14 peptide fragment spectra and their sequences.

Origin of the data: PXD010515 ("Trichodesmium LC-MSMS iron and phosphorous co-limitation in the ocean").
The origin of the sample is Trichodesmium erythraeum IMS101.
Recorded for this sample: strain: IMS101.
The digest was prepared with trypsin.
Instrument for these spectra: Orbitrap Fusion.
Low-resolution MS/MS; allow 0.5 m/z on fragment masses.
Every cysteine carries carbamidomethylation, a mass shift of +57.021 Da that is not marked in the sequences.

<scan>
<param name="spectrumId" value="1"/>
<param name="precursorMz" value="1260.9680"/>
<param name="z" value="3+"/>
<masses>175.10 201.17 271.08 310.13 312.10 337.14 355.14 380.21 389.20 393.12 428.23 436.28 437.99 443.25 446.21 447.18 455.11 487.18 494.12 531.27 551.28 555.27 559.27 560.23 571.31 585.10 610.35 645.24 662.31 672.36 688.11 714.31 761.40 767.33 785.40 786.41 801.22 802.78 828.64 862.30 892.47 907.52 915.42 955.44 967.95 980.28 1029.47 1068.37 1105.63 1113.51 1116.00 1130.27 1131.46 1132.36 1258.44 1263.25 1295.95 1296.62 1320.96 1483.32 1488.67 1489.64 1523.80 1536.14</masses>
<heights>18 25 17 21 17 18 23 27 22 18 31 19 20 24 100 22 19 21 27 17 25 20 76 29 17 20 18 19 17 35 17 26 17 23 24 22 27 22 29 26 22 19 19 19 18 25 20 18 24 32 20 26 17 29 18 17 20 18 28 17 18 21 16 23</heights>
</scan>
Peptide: YQLTDYISITPGVTVITNANQDDDNDELIIGTIR (confidence 0.90)
Calculated monoisotopic mass: 3779.8741 Da; Intensity explained: 30%; Protein match: Carbohydrate-selective porin OprB (Tery_1234, Q116J0); Organism: Trichodesmium erythraeum
Assignments: 175.10 (y(1) +R); 389.20 (y(3) +TI); 446.21 (y(4) +G); 559.27 (y(5) +I); 672.36 (y(6) +I); 785.40 (y(7) +L); 1029.47 (y(9) +DE); 1258.44 (y(11) +DN); 1488.67 (y(13) +DD); 428.23 (y(4)-H2O); 1489.64 (b(27)-H2O 2+); 767.33 (b(6)-NH3 or y(7)-H2O); 447.18 (y(4) 13C); 560.23 (y(5) 13C)

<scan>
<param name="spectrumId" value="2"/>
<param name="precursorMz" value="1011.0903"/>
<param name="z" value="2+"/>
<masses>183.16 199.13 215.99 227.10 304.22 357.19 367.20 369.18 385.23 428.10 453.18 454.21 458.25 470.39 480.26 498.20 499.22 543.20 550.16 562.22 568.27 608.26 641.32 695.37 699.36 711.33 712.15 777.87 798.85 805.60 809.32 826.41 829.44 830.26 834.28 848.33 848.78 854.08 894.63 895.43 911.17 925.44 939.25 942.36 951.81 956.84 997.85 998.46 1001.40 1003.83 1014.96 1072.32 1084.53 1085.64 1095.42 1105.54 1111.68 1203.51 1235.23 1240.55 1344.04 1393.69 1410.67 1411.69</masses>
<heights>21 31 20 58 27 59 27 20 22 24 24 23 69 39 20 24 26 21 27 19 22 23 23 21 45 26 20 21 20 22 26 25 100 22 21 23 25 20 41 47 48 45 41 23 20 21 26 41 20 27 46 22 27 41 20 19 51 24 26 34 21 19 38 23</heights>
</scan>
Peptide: ILLTGINGQLGNQLQTPLK (confidence 0.90)
Calculated monoisotopic mass: 2020.1681 Da; Intensity explained: 26%; Protein match: dTDP-4-dehydrorhamnose reductase (Tery_1344, Q116B5); Organism: Trichodesmium erythraeum
Assignments: 357.19 (y(3) +PLK); 458.25 (y(4) +T); 699.36 (y(6) +LQ); 998.46 (y(9) +GNQ); 1111.68 (y(10) +L); 1410.67 (y(13) +NGQ); 227.10 (b(2) +IL); 498.20 (b(5) +LTG); 568.27 (y(5)-H2O); 1393.69 (y(13)-NH3); 480.26 (b(5)-H2O); 199.13 (a(2)); 1411.69 (y(13) 13C)

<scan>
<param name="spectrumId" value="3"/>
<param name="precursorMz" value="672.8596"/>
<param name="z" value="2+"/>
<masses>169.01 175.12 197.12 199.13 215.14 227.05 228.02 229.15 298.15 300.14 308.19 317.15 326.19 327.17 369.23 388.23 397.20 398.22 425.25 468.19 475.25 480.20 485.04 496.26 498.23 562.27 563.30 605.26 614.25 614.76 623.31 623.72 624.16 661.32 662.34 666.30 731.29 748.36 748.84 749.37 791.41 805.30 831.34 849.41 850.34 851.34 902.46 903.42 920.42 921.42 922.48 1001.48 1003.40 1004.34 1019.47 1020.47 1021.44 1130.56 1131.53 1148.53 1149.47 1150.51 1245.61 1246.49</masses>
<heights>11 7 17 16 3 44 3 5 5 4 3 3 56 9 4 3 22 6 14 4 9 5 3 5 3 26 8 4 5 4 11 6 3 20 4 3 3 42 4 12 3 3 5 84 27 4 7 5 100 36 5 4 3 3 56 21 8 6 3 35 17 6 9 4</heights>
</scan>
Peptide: VPEVATSVSSAAAR (confidence 0.99)
Calculated monoisotopic mass: 1343.7045 Da; Intensity explained: 80%; Protein match: Zinc metalloprotease (Tery_3268, Q10ZE4); Organism: Trichodesmium erythraeum
Assignments: 175.12 (y(1) +R); 317.15 (y(3) +AA); 388.23 (y(4) +A); 475.25 (y(5) +S); 562.27 (y(6) +S); 661.32 (y(7) +V); 748.36 (y(8) +S); 849.41 (y(9) +T); 920.42 (y(10) +A); 1019.47 (y(11) +V); 1148.53 (y(12) +E); 1245.61 (y(13) +P); 623.31 (y(13) 2+); 197.12 (b(2) +VP); 326.19 (b(3) +E); 425.25 (b(4) +V); 496.26 (b(5) +A); 229.15 (y(2)-NH3); 300.14 (y(3)-NH3); 731.29 (y(8)-NH3); 831.34 (y(9)-H2O); 902.46 (y(10)-H2O); 1001.48 (y(11)-H2O); 1130.56 (y(12)-H2O); 308.19 (b(3)-H2O); 666.30 (b(7)-H2O); 169.01 (a(2)); 298.15 (a(3)); 397.20 (a(4)); 468.19 (a(5)); 563.30 (y(6) 13C); 662.34 (y(7) 13C); 850.34 (y(9) 13C); 921.42 (y(10) 13C); 1020.47 (y(11) 13C); 1149.47 (y(12) 13C); 1246.49 (y(13) 13C)

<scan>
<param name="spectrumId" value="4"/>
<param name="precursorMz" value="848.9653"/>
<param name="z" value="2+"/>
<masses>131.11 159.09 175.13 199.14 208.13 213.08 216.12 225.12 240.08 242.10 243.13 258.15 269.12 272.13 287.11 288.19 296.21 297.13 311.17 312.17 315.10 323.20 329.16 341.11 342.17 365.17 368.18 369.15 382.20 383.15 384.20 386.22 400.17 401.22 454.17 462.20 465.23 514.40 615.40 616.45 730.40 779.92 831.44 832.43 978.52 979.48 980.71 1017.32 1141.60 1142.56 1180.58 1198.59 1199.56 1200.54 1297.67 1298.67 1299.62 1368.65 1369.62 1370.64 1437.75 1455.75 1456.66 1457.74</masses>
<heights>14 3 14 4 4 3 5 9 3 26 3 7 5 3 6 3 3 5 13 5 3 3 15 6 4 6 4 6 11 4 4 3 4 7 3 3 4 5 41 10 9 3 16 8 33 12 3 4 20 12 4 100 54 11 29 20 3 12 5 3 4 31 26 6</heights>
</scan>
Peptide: LQSAVGYFTDTILLR (confidence 0.99)
Calculated monoisotopic mass: 1695.9196 Da; Intensity explained: 78%; Protein match: AMP-dependent synthetase and ligase (Tery_3820, Q10Y10); Organism: Trichodesmium erythraeum
Assignments: 175.13 (y(1) +R); 288.19 (y(2) +L); 401.22 (y(3) +L); 514.40 (y(4) +I); 615.40 (y(5) +T); 730.40 (y(6) +D); 831.44 (y(7) +T); 978.52 (y(8) +F); 1141.60 (y(9) +Y); 1198.59 (y(10) +G); 1297.67 (y(11) +V); 1368.65 (y(12) +A); 1455.75 (y(13) +S); 242.10 (b(2) +LQ); 329.16 (b(3) +S); 400.17 (b(4) +A); 384.20 (y(3)-NH3); 1180.58 (y(10)-H2O); 1437.75 (y(13)-H2O); 225.12 (b(2)-NH3); 311.17 (b(3)-H2O); 382.20 (b(4)-H2O); 616.45 (y(5) 13C); 832.43 (y(7) 13C); 979.48 (y(8) 13C); 1142.56 (y(9) 13C); 1199.56 (y(10) 13C); 1298.67 (y(11) 13C); 1369.62 (y(12) 13C); 1456.66 (y(13) 13C)

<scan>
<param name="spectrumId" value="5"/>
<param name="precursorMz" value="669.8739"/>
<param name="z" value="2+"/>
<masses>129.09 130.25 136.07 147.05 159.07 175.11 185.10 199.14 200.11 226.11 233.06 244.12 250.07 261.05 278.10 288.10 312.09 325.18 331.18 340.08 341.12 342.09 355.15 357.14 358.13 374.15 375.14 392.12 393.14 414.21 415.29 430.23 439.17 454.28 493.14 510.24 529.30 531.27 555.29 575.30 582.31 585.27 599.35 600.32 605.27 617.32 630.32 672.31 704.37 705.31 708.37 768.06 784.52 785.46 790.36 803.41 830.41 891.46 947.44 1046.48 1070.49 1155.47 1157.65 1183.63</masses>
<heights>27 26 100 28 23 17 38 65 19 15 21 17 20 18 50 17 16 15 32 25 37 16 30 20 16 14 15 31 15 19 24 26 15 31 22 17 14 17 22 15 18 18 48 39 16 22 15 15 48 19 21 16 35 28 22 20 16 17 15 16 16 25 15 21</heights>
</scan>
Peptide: YNNYLAAVVIAK (confidence 0.99)
Calculated monoisotopic mass: 1337.7343 Da; Intensity explained: 27%; Protein match: DNA mismatch repair protein MutS (mutS, Q10YG4); Organism: Trichodesmium erythraeum
Assignments: 147.05 (y(1) +K); 331.18 (y(3) +IA); 430.23 (y(4) +V); 529.30 (y(5) +V); 600.32 (y(6) +A); 784.52 (y(8) +LA); 947.44 (y(9) +Y); 531.27 (y(10) 2+ +N); 278.10 (b(2) +YN); 392.12 (b(3) +N); 555.29 (b(4) +Y); 129.09 (y(1)-H2O); 261.05 (b(2)-NH3); 374.15 (b(3)-H2O); 375.14 (b(3)-NH3); 891.46 (b(8)-H2O); 250.07 (a(2))

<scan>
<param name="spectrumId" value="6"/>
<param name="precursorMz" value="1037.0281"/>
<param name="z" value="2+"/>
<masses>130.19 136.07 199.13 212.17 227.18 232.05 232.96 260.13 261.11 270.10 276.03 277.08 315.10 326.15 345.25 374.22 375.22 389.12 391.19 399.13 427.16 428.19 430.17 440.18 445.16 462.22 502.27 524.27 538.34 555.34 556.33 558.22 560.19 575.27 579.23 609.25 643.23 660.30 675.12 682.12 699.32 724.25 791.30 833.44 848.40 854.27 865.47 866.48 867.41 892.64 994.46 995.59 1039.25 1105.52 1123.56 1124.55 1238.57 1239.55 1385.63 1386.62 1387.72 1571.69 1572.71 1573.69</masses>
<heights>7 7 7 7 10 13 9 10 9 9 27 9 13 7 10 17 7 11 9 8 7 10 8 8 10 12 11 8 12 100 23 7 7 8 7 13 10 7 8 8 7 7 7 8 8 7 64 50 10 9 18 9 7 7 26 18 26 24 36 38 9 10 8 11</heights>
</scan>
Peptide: IIM[Oxidation]QWFDEEPNVPLLGR (confidence 0.99)
Calculated monoisotopic mass: 2072.0401 Da; Intensity explained: 56%; Protein match: RuBisCO accumulation factor 1 (raf1, Q10XM9); Organism: Trichodesmium erythraeum
Assignments: 232.05 (y(2) +GR); 345.25 (y(3) +L); 555.34 (y(5) +PL); 865.47 (y(8) +PNV); 994.46 (y(9) +E); 1123.56 (y(10) +E); 1238.57 (y(11) +D); 1385.63 (y(12) +F); 1571.69 (y(13) +W); 227.18 (b(2) +II); 374.22 (b(3) +M[Oxidation]); 502.27 (b(4) +Q); 440.18 (y(4)-H2O); 538.34 (y(5)-NH3); 848.40 (y(8)-NH3); 1105.52 (y(10)-H2O); 199.13 (a(2)); 660.30 (a(5)); 556.33 (y(5) 13C); 995.59 (y(9) 13C); 1124.55 (y(10) 13C); 1239.55 (y(11) 13C); 1386.62 (y(12) 13C); 1572.71 (y(13) 13C)

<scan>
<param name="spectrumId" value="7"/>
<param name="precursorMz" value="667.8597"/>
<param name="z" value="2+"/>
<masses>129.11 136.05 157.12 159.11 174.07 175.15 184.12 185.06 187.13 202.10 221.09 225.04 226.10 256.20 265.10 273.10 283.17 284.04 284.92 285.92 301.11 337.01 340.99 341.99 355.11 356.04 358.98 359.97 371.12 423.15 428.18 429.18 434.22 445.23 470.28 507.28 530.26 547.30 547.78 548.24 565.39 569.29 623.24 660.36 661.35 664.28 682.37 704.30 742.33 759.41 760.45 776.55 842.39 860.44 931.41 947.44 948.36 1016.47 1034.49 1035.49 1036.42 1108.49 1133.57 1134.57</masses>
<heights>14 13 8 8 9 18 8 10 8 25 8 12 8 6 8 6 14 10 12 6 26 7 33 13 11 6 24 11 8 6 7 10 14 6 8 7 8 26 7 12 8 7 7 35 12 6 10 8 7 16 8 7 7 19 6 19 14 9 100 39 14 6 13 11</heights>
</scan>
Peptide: NSVSSTVLLVCR (confidence 0.99)
Calculated monoisotopic mass: 1333.7024 Da; Intensity explained: 56%
Assignments: 175.15 (y(1) +R); 434.22 (y(3) +VC); 547.30 (y(4) +L); 660.36 (y(5) +L); 759.41 (y(6) +V); 860.44 (y(7) +T); 947.44 (y(8) +S); 1034.49 (y(9) +S); 1133.57 (y(10) +V); 202.10 (b(2) +NS); 301.11 (b(3) +V); 157.12 (y(1)-H2O); 530.26 (y(4)-NH3); 742.33 (y(6)-NH3); 842.39 (y(7)-H2O); 1016.47 (y(9)-H2O); 184.12 (b(2)-H2O); 185.06 (b(2)-NH3); 283.17 (b(3)-H2O); 371.12 (b(4)-NH3); 174.07 (a(2)); 273.10 (a(3)); 661.35 (y(5) 13C); 948.36 (y(8) 13C); 1035.49 (y(9) 13C); 1134.57 (y(10) 13C)

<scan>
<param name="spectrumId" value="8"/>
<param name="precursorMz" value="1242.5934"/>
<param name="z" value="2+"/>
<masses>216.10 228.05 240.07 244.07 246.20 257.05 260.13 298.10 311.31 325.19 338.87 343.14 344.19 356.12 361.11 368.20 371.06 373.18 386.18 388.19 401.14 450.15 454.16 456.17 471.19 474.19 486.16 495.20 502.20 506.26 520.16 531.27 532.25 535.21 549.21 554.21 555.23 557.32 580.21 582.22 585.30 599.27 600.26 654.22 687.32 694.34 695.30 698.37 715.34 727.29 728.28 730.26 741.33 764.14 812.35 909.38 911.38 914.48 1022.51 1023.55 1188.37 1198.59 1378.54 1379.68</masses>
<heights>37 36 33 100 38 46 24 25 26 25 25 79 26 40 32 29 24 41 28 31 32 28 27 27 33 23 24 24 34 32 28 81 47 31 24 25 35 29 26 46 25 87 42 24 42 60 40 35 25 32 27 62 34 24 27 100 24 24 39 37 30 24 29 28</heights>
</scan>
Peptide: NEVQQMLAQSAM[Oxidation]DLSQYGIDVK (confidence 0.95)
Calculated monoisotopic mass: 2483.1672 Da; Intensity explained: 44%; Protein match: Trigger factor (tig, Q118P4); Organism: Trichodesmium erythraeum
Assignments: 246.20 (y(2) +VK); 361.11 (y(3) +D); 474.19 (y(4) +I); 531.27 (y(5) +G); 694.34 (y(6) +Y); 909.38 (y(8) +SQ); 1022.51 (y(9) +L); 244.07 (b(2) +NE); 343.14 (b(3) +V); 471.19 (b(4) +Q); 599.27 (b(5) +Q); 730.26 (b(6) +M); 914.48 (b(8) +LA); 228.05 (y(2)-H2O); 456.17 (y(4)-H2O); 812.35 (y(15)-H2O 2+); 325.19 (b(3)-H2O); 454.16 (b(4)-NH3); 582.22 (b(5)-NH3); 216.10 (a(2)); 600.26 (b(5) 13C)

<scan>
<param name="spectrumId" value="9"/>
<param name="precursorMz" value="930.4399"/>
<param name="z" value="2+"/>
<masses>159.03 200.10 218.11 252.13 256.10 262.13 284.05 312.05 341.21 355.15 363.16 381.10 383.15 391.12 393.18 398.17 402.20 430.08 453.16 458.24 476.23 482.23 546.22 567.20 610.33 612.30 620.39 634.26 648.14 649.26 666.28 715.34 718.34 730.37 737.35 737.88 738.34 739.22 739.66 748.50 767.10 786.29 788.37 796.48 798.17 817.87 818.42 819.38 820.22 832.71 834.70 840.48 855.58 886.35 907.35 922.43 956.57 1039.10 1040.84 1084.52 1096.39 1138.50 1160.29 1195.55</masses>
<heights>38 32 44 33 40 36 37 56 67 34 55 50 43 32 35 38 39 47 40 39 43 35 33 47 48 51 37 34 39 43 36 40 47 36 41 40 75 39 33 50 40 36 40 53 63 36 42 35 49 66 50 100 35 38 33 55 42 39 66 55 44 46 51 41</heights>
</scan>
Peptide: ENHWVASNPWYSLEK (confidence 0.90)
Calculated monoisotopic mass: 1858.8638 Da; Intensity explained: 11%; Protein match: Glutathione synthetase (gshB, Q10X16); Organism: Trichodesmium erythraeum
Assignments: 476.23 (y(4)); 922.43 (y(7) +PWY); 381.10 (b(3) +ENH); 567.20 (b(4) +W); 666.28 (b(5) +V); 737.35 (b(6) +A); 159.03 (imm. W)

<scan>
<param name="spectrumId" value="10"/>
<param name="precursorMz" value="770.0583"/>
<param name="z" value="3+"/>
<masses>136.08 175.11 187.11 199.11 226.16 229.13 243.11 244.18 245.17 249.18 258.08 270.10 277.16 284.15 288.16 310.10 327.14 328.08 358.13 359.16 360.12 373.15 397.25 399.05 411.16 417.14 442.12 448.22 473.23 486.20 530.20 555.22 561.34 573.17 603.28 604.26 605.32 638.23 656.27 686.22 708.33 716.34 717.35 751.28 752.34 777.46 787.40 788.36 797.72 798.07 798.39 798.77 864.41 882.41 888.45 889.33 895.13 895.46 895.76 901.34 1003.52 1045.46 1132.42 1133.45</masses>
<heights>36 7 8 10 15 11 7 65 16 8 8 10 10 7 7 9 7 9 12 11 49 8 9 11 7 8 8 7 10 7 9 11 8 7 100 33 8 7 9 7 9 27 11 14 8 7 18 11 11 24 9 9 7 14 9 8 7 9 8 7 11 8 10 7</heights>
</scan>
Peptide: IDEQSLTIYIEDTAIPFDPK (confidence 0.99)
Calculated monoisotopic mass: 2307.1522 Da; Intensity explained: 50%; Protein match: Putative anti-sigma regulatory factor, serine/threonine protein kinase (Tery_5013, Q10UZ9); Organism: Trichodesmium erythraeum
Assignments: 244.18 (y(2) +PK); 359.16 (y(3) +D); 603.28 (y(5) +PF); 716.34 (y(6) +I); 888.45 (y(8) +TA); 1003.52 (y(9) +D); 1132.42 (y(10) +E); 229.13 (b(2) +ID); 358.13 (b(3) +E); 486.20 (b(4) +Q); 573.17 (b(5) +S); 686.22 (b(6) +L); 226.16 (y(2)-H2O); 555.22 (b(5)-H2O); 882.41 (b(8)-H2O); 1045.46 (b(9)-H2O); 787.40 (y(7) or b(7)); 136.08 (imm. Y); 604.26 (y(5) 13C); 717.35 (y(6) 13C); 1133.45 (y(10) 13C)

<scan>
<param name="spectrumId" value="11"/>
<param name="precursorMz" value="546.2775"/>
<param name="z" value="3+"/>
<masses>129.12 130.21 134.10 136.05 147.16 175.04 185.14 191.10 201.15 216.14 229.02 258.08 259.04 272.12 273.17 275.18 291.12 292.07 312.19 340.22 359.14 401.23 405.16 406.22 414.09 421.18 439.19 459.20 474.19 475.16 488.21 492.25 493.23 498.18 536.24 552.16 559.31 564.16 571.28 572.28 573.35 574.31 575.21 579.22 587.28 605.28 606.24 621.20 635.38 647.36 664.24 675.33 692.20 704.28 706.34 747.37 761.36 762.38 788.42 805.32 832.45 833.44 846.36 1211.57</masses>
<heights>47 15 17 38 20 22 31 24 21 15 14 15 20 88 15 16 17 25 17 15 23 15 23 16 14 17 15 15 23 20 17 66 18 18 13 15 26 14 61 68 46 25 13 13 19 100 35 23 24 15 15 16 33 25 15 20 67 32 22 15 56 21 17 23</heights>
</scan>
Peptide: YQEAEAIAGVISNGSK (confidence 0.99)
Calculated monoisotopic mass: 1635.8104 Da; Intensity explained: 44%; Protein match: Phenylalanine--tRNA ligase beta subunit (pheT, Q113M0); Organism: Trichodesmium erythraeum
Assignments: 147.16 (y(1) +K); 291.12 (y(3) +GS); 405.16 (y(4) +N); 605.28 (y(6) +IS); 704.28 (y(7) +V); 761.36 (y(8) +G); 832.45 (y(9) +A); 292.07 (b(2) +YQ); 421.18 (b(3) +E); 621.20 (b(5) +AE); 692.20 (b(6) +A); 805.32 (b(7) +I); 439.19 (b(8) 2+ +A); 129.12 (y(1)-H2O); 587.28 (y(6)-H2O); 474.19 (b(4)-H2O or y(5)-H2O); 492.25 (y(5) or b(4)); 664.24 (a(6) or y(14)-H2O 2+); 136.05 (imm. Y); 606.24 (y(6) 13C); 762.38 (y(8) 13C); 833.44 (y(9) 13C)

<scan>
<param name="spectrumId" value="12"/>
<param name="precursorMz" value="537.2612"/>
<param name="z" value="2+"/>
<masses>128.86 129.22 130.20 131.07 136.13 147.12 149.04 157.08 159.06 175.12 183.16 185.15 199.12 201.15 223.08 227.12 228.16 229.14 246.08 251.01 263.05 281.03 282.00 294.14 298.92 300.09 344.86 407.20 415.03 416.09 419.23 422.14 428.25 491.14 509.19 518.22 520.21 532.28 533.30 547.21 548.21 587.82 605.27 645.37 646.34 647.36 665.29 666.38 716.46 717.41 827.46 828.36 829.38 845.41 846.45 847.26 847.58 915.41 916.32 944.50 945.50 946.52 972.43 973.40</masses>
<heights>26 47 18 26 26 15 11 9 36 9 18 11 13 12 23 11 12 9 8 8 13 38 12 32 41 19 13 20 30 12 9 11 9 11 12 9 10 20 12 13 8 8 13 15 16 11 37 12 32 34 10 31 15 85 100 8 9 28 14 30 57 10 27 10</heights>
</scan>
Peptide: TGSYEELFK (confidence 0.99)
Calculated monoisotopic mass: 1072.5077 Da; Intensity explained: 28%; Protein match: UPF0145 protein Tery_3795 (Tery_3795, Q10Y33); Organism: Trichodesmium erythraeum
Assignments: 147.12 (y(1) +K); 294.14 (y(2) +F); 407.20 (y(3) +L); 665.29 (y(5) +EE); 828.36 (y(6) +Y); 915.41 (y(7) +S); 972.43 (y(8) +G); 159.06 (b(2) +TG); 246.08 (b(3) +S); 518.22 (y(4)-H2O); 228.16 (b(3)-H2O); 520.21 (b(5)-H2O); 131.07 (a(2)); 136.13 (imm. Y); 666.38 (y(5) 13C); 829.38 (y(6) 13C); 916.32 (y(7) 13C); 973.40 (y(8) 13C)

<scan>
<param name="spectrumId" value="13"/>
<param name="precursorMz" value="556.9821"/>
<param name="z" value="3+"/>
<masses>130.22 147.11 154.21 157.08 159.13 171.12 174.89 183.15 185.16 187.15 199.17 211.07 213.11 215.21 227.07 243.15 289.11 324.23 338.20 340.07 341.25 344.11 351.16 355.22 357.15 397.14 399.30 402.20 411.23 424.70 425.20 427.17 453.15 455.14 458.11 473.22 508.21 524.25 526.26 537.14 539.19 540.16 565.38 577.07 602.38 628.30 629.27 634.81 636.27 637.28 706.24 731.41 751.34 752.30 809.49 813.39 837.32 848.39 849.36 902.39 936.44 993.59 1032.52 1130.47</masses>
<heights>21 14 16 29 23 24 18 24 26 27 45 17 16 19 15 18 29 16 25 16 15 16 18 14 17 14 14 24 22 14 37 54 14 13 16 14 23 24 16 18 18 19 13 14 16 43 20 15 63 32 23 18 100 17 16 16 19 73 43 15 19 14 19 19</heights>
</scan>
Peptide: AIEILPLAPDAYLNR (confidence 0.99)
Calculated monoisotopic mass: 1667.9247 Da; Intensity explained: 39%; Protein match: TPR repeat (Tery_1009, Q117D8); Organism: Trichodesmium erythraeum
Assignments: 289.11 (y(2) +NR); 402.20 (y(3) +L); 636.27 (y(5) +AY); 751.34 (y(6) +D); 848.39 (y(7) +P); 425.20 (y(7) 2+); 1032.52 (y(9) +LA); 185.16 (b(2) +AI); 427.17 (b(4) +EI); 411.23 (b(8) 2+); 634.81 (b(12) 2+); 902.39 (y(8)-NH3); 157.08 (a(2) or y(1)-H2O); 565.38 (y(10) 2+ or y(4)); 752.30 (y(6) 13C); 849.36 (y(7) 13C)

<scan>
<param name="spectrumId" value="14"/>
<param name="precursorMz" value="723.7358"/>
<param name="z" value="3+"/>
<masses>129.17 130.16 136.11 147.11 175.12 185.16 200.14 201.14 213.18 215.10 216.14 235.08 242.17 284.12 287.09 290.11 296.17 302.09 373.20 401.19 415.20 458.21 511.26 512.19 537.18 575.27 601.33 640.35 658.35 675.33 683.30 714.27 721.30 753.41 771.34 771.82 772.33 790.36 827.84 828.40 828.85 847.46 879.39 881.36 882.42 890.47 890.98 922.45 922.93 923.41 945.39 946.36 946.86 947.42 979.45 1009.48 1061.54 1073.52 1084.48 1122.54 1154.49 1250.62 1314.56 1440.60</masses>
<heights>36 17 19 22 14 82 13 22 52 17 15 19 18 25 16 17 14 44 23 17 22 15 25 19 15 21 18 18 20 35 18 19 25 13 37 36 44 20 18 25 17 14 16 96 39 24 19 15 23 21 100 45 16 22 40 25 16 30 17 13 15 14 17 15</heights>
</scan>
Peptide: VIISLTDLGALKPTGDM[Oxidation]GPVR (confidence 0.99)
Calculated monoisotopic mass: 2168.1875 Da; Intensity explained: 32%; Protein match: ABC-1 (Tery_3425, Q10Z03); Organism: Trichodesmium erythraeum
Assignments: 175.12 (y(1) +R); 575.27 (y(5)); 945.39 (y(9)); 1073.52 (y(10) +K); 537.18 (y(10) 2+); 1314.56 (y(13) +GAL); 772.33 (y(15) 2+ +DL); 879.39 (y(17) 2+ +LT); 922.93 (y(18) 2+ +S); 979.45 (y(19) 2+ +I); 213.18 (b(2) +VI); 890.98 (b(18)-H2O 2+); 185.16 (a(2)); 946.36 (y(9) 13C)